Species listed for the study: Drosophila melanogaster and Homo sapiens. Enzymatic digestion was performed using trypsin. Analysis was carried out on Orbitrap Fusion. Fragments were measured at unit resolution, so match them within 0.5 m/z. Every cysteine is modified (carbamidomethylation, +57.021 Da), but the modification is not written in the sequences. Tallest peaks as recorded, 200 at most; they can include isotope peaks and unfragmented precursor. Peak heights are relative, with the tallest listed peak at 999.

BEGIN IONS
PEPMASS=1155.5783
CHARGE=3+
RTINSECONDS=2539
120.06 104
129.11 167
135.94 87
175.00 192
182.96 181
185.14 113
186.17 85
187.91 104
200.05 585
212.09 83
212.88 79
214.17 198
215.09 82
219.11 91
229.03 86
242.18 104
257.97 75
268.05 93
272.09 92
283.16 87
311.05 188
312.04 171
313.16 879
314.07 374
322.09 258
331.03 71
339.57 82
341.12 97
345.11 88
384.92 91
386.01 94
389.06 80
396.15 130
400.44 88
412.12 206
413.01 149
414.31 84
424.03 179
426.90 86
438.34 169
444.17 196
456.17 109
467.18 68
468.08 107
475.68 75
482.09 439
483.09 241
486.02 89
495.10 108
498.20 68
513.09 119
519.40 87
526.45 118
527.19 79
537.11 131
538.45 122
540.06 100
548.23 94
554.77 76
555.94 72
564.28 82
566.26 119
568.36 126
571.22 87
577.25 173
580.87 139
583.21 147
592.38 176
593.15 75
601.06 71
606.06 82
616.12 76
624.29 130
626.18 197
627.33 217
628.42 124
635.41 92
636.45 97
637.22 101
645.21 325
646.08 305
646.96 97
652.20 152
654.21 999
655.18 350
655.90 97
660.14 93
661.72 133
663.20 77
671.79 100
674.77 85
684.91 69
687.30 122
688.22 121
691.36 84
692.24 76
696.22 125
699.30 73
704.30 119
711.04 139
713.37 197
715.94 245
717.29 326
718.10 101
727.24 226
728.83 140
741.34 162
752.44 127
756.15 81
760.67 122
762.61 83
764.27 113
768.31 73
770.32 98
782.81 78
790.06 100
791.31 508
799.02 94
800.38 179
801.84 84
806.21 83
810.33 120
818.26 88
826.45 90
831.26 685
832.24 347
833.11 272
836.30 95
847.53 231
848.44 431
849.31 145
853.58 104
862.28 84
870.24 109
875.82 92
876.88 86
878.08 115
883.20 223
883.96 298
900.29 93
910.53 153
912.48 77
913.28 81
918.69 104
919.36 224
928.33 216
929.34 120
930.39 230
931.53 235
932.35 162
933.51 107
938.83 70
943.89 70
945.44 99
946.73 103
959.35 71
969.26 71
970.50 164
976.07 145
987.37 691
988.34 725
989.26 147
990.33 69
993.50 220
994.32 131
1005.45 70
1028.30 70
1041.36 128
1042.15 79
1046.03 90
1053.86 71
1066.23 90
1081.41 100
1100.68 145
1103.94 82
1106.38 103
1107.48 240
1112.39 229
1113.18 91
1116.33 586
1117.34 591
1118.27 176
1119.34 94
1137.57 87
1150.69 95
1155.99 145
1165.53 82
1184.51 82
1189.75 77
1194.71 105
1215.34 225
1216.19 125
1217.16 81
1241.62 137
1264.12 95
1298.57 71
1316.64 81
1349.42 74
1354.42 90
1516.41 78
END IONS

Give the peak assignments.
120.06	imm(F)
135.94	imm(Y)
175.00	y1
182.96	b2-NH3
200.05	b2
313.16	b3
322.09	y2
412.12	b4
482.09	y3
498.20	a6
566.26	b7-NH3
583.21	b7
637.22	b8-NH3
645.21	y4
654.21	b8
655.18	b8 13C
699.30	y5-NH3
791.31	b16²⁺
831.26	y6
832.24	y6 13C
913.28	y7-NH3
930.39	y7
969.26	y8-H2O
987.37	y8
993.50	b11
994.32	b11 13C
1116.33	y9
1298.57	y11-H2O

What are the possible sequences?
AQIVGGGAPEIEM[Oxidation]ALQLAALAQTVEGVDAYCFR (prob. 99%)

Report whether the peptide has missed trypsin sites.
Missed cleavages: none.